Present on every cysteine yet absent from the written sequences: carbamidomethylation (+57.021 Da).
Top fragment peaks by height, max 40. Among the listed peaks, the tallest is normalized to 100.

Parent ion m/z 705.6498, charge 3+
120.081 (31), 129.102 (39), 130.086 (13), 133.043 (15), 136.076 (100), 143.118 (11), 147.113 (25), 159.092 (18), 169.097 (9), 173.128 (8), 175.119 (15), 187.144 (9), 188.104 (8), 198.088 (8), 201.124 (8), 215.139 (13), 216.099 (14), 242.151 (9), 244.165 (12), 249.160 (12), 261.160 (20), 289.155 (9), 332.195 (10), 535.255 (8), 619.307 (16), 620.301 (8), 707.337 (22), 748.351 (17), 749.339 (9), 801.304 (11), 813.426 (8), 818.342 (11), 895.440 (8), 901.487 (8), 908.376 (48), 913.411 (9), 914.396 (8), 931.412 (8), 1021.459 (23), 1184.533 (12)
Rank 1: NTVMEDAGLYICESAEGQK
Match confidence: high, 99%
Chemical formula: C87H139N23O34S2
Theoretical neutral mass: 2113.9296 Da
Error: -1.0 ppm
Explained intensity: 65%
Neutral mass: 2113.928 Da
Order taken from the database: N1-T2, V3-G8, S14-E16, G17-Q18
Interpreted peaks:
136.076 Y immonium
908.376 y8
129.102 y1-H2O
147.113 y1
1021.459 y9
748.351 y7
619.307 y6
133.043 C(cam) immonium
216.099 b2
130.086 y1-NH3
1184.533 y10
818.342 b8
801.304 b8-NH3
332.195 y3
242.151 internal AGL
913.411 b9-H2O
931.412 b9
201.124 internal TV
173.128 internal TV-CO
198.088 b2-H2O
188.104 a2
914.396 b9-NH3

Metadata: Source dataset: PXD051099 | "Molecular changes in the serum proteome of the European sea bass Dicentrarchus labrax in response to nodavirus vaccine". Origin (species): Dicentrarchus labrax. Experimental condition: material: blood serum. Cleaved with trypsin. The peptides were measured on Orbitrap Exploris 480.